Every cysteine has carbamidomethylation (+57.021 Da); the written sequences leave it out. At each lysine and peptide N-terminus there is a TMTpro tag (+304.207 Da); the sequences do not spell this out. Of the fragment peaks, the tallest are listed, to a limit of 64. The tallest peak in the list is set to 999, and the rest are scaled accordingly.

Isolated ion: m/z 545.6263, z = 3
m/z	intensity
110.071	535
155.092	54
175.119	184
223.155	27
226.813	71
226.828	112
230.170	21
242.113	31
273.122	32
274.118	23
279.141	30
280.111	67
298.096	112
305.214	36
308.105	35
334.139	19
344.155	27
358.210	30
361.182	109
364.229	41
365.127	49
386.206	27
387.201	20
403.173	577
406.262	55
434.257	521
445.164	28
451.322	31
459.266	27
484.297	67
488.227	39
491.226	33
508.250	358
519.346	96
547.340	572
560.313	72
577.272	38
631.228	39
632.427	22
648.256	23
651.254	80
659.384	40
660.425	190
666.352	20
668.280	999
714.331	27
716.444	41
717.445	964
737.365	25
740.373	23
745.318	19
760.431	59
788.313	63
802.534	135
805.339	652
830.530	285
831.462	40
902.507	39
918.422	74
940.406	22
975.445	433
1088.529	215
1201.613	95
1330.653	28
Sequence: EILGIHCFGER
Match probability: 99%
Alternatives: none found
Mods: only the fixed ones
Error: -0.0 ppm
Intensity explained: 87%
Bonds covered: 10 of 10
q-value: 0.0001
Measured neutral mass: 1633.857 Da
Order not fixed by the main ion series: none
Assigned peaks:
668.280 → y5+
717.445 → b4+
805.339 → y6+
403.173 → y6++
547.340 → b2+
110.071 → imm. H
434.257 → b1+
975.445 → y8+
508.250 → y4+
830.530 → b5+
1088.529 → y9+
660.425 → b3+
175.119 → y1+
802.534 → a5+
298.096 → int HC
361.182 → y3+
519.346 → a2+
1201.613 → y10+
651.254 → y5-NH3+
918.422 → y7+
280.111 → int CF-CO
484.297 → b6++
788.313 → y6-NH3+
406.262 → a1+
365.127 → int CFG
488.227 → y8++
305.214 → whole tag
308.105 → int CF
491.226 → y4-NH3+
445.164 → int HCF
344.155 → y3-NH3+
632.427 → a3+
666.352 → b9++
334.139 → int FGE

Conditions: Proteins were digested with trypsin. MS/MS acquired on Orbitrap Fusion Lumos.